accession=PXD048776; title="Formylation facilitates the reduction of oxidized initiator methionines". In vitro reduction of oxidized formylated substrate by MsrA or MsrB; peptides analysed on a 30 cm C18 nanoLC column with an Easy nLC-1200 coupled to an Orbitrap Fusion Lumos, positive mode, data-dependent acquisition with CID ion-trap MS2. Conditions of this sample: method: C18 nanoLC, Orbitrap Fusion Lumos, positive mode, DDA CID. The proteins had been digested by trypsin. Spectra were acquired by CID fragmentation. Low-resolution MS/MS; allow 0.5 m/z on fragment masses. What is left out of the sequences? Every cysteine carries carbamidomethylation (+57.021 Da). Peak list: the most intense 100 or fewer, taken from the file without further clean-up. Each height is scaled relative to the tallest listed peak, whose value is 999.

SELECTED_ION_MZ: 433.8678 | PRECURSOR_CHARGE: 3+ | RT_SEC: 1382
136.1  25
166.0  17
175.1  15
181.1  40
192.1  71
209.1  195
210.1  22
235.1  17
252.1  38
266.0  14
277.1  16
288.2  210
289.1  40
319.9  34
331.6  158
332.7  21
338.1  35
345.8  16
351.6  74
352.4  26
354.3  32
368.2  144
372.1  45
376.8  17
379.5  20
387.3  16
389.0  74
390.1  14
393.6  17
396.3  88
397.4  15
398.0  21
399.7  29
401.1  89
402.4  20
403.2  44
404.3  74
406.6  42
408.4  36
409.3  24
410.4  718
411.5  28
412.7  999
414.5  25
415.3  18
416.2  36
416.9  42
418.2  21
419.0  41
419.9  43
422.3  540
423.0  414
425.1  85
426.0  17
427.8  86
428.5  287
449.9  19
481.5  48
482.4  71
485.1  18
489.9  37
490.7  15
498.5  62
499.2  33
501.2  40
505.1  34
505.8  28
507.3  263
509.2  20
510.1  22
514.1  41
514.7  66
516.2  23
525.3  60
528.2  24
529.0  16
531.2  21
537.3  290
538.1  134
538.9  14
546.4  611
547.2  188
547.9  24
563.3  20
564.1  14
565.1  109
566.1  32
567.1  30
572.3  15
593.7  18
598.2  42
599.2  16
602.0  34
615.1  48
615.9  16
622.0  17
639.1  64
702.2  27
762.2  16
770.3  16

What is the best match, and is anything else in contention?
AHEFLHEM(ox)NR
Certainty: 99%

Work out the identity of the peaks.
410.4	y9+++
546.4	y8++
537.3	y8-H2O++
209.1	b2
368.2	b6++
565.1	y4
181.1	a2
338.1	b3
566.1	y4 13C

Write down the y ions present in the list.
y4, y8 and y9.

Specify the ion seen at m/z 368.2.
What appears at m/z 368.2 is b6++, namely the first 6 residues (AHEFLH), charge 2+.